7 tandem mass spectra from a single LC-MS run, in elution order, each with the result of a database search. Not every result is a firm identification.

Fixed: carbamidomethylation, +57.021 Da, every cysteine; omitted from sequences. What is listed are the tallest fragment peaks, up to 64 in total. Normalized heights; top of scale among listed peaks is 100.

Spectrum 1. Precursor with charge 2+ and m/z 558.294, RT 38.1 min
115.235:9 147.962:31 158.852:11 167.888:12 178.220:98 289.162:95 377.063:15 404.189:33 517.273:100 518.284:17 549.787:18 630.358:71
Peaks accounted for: 289.16 is y2, 404.19 is y3, 517.27 is y4, 549.79 is prec-NH3++, 630.36 is y5
Putative peptide: GDAK[GG]ILDNR [secure, 99%]
Modified residues: a diglycine remnant of ubiquitin on K4; Protein's organism: Homo sapiens

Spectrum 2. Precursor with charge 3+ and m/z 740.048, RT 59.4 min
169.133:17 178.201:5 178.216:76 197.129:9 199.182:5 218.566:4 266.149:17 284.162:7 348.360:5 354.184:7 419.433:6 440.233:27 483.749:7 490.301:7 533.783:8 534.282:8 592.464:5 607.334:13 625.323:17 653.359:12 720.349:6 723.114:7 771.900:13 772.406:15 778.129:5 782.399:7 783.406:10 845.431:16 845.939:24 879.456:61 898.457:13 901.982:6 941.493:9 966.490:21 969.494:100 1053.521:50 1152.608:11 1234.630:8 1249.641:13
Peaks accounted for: 169.13 is internal-PV-CO, 197.13 is internal-PV, 266.15 is internal-PVS-H2O, 284.16 is internal-PVS, 440.23 is y6++, 483.75 is y7++, 490.30 is y3, 533.78 is b10++, 534.28 is b10++ M+1, 607.33 is b5, 625.32 is y10++, 653.36 is y4, 782.40 is y5, 879.46 is y6, 898.46 is b8, 941.49 is a9, 966.49 is y7, 969.49 is b9, 1053.52 is y8, 1234.63 is b12-H2O, 1249.64 is y10
Putative peptide: LWAHVYAGAPVSSPEYTK[GG]K [probable, 95%]
Modified residues: a diglycine remnant of ubiquitin on K18; Protein's organism: Homo sapiens

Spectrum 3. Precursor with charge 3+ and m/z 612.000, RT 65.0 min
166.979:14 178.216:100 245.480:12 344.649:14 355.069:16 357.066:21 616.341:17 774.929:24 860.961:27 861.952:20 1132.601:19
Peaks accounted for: 616.34 is y10++, 774.93 is y13++, 860.96 is y15++, 1132.60 is y9
Putative peptide: IGDFGLVTSLK[GG]NDGKR [uncertain, 45%]; or IGDFGLVTSLKNDGK[GG]R [uncertain, 45%]
Too few site-determining ions to place the modification firmly.
Protein's organism: Homo sapiens

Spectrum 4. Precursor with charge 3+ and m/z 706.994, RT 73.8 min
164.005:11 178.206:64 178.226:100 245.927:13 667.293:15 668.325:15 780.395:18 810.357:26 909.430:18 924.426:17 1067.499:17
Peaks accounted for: 667.29 is y7, 780.40 is y8, 810.36 is b6, 909.43 is y9, 1067.50 is y11
Putative peptide: MK[GG]SSDFLESAELDSGGFGK [probable, 90%]
Modified residues: a diglycine remnant of ubiquitin on K2; Protein's organism: Homo sapiens

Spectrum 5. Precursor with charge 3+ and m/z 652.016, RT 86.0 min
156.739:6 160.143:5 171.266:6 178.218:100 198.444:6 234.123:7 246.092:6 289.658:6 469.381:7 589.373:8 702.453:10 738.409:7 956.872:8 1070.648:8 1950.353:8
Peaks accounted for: 234.12 is a2, 589.37 is y4, 702.45 is y5
Putative peptide: NFTTEQVTAM[Oxidation]LLSK[GG]LK [uncertain, 55%]

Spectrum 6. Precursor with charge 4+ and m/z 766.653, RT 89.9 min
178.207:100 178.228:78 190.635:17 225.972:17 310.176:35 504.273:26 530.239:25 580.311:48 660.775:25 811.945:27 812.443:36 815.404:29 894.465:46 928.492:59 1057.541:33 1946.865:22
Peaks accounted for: 310.18 is y2, 530.24 is b5, 580.31 is y5, 811.95 is b14++, 812.44 is b14++ M+1, 815.40 is b8, 894.47 is y8, 928.49 is b9, 1057.54 is y9
Putative peptide: SAHFSTLAIK[GG]QNPLLAEAYSNLGNVYK [probable, 90%]
Modified residues: a diglycine remnant of ubiquitin on K10; Protein's organism: Homo sapiens

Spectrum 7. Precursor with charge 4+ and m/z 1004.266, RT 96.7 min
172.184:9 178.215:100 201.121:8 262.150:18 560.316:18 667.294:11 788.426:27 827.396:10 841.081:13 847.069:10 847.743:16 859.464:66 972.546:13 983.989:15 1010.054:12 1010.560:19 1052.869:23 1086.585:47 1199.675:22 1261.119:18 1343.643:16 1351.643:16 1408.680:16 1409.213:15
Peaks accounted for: 201.12 is internal-SL, 262.15 is y2, 560.32 is y5, 788.43 is y7, 847.07 is b22+++, 859.46 is y8, 972.55 is y9, 983.99 is b17++, 1086.59 is y10, 1199.68 is y11, 1261.12 is b22-H2O++, 1351.64 is b23++
Putative peptide: KFFTGSLAEVEK[GG]SNSQVVEEQSYLLNIAEVQAVSR [uncertain, 60%]; or K[GG]FFTGSLAEVEKSNSQVVEEQSYLLNIAEVQAVSR [outside chance, 25%]
Too few site-determining ions to place the modification firmly.
Protein's organism: Homo sapiens

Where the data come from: The sample was obtained from Homo sapiens. Sample details: strain: HEK293T; material: cells; extract: K-ε-GG ubiquitin remnant peptide enrichment. Digestion enzyme: trypsin. The peptide ions were fragmented by HCD; the mass spectrometer was Orbitrap Fusion Lumos.